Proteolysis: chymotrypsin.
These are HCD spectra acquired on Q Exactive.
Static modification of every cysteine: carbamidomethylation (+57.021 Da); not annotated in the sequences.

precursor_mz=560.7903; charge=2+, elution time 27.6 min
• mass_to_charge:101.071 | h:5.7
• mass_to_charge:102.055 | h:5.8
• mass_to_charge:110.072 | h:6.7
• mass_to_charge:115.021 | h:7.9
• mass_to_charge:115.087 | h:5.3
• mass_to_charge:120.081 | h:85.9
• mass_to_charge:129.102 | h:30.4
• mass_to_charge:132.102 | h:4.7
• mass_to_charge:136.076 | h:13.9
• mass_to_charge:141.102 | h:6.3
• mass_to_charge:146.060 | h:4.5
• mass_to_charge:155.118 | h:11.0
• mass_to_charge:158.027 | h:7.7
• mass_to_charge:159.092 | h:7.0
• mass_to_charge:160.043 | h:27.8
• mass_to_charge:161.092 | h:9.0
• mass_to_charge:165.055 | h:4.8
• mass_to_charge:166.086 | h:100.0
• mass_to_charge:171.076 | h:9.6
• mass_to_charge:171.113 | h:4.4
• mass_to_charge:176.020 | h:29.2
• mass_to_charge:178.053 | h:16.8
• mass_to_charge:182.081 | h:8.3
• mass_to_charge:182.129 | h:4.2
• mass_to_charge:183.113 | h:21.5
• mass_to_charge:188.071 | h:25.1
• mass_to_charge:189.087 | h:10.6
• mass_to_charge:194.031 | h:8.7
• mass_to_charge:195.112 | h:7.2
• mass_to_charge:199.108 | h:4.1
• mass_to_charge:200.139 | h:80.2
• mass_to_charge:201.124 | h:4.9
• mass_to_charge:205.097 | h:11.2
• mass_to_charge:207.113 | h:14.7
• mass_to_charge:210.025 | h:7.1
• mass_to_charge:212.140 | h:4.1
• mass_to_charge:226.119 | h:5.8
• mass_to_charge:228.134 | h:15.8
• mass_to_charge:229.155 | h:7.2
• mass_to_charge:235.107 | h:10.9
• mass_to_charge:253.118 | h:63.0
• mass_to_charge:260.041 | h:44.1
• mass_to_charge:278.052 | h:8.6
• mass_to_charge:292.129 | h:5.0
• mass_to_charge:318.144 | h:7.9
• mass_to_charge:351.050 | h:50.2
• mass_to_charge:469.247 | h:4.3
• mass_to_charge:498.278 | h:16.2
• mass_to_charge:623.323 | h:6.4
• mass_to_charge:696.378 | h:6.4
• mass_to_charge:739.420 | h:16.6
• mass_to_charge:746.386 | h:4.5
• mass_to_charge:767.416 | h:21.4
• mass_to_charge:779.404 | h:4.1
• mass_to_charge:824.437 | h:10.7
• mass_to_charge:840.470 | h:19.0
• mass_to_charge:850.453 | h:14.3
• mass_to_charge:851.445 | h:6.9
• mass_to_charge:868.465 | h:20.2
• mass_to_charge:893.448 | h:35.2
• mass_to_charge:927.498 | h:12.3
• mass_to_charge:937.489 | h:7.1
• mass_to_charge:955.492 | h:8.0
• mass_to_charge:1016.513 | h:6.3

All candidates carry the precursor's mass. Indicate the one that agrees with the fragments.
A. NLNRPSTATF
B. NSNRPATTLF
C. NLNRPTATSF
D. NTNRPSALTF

NLNRPTATSF, labeled C.

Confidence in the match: high
Fragment ions:
120.081: immonium F
161.092: internal TS-CO
166.086: y1
171.076: internal TS-H2O
171.113: internal PT-CO
189.087: internal TS
199.108: internal PT
200.139: a2
228.134: b2
235.107: y2-H2O
253.118: y2
469.247: b9-H2O 2+
498.278: b4
696.378: b6
739.420: a7
767.416: b7
779.404: y7
840.470: a8
850.453: b8-H2O
851.445: b8-NH3
868.465: b8
893.448: y8
927.498: a9
937.489: b9-H2O
955.492: b9